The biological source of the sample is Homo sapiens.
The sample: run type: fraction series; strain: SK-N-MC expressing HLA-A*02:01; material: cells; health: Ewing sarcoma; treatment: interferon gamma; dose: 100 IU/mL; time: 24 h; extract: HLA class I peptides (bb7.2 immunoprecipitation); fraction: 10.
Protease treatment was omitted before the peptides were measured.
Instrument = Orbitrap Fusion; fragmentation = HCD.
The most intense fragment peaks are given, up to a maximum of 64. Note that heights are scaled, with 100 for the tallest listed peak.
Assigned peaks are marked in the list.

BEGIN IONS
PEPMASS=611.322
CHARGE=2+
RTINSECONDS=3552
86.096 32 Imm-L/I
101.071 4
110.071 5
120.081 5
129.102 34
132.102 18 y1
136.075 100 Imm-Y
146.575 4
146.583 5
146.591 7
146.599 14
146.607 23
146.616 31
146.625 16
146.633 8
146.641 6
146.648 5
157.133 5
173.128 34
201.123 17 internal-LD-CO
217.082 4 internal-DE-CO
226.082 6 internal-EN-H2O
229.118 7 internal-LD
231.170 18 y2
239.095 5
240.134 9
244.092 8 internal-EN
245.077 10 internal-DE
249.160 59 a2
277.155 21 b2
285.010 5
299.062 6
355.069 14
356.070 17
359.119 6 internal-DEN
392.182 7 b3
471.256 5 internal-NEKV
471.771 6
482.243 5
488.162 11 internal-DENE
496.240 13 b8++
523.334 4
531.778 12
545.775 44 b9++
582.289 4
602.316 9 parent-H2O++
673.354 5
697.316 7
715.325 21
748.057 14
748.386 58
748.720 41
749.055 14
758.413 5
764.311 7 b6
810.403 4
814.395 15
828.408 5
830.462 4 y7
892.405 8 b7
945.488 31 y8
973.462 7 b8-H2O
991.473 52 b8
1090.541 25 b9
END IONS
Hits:
1) YLDENEKVVL, secure, 99%
Modified residues: none; Protein's organism: Homo sapiens; Neutral mass: 1220.629 Da